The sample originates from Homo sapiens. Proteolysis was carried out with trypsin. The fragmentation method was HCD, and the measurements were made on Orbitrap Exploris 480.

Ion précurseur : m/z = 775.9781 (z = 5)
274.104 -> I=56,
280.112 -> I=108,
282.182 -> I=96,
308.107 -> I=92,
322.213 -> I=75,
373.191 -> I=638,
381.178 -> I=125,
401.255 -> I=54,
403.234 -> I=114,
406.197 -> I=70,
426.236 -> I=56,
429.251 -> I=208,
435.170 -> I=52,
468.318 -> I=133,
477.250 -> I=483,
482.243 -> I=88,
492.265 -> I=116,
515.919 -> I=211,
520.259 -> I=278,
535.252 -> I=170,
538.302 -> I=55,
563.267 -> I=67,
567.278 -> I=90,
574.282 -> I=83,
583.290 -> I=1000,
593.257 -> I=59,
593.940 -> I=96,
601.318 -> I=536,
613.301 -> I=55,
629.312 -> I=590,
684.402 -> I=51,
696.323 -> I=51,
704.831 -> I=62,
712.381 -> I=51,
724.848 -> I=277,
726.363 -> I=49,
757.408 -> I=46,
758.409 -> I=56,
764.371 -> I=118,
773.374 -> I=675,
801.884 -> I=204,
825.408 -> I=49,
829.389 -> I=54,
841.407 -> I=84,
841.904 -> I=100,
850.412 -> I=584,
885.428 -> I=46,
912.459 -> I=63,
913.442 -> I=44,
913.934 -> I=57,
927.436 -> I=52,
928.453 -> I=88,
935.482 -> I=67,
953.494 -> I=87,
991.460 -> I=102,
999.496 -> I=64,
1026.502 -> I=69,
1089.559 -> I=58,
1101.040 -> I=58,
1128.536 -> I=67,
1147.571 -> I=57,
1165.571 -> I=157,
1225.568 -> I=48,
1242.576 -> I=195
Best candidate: SEGTFGIHVAENPSIQLLEGN(-17.03)PGPPADPDGGPRPQADR
Posterior probability: 35%
Peak assignments: {"b3": 274.104, "PPAD internal": 381.178, "PSIQ internal": 426.236, "IQLL internal": 468.318, "y9^2": 477.250, "y15^3": 515.919, "PGPPAD internal": 535.252, "y17^3": 567.278, "y11-H2O^2": 574.282, "y11^2": 583.290, "PPADPD internal": 593.257, "b14-H2O^2": 704.831, "y14^2": 724.848, "y15-H2O^2": 764.371, "y15^2": 773.374, "y16^2": 801.884, "b16-H2O^2": 825.408, "b8": 829.389, "y17-H2O^2": 841.407, "y17-NH3^2": 841.904, "y17^2": 850.412, "y19^2": 927.436, "b9": 928.453, "y9-H2O": 935.482, "y9": 953.494, "b10": 999.496, "b11": 1128.536, "y11-H2O": 1147.571, "y11": 1165.571, "b12": 1242.576}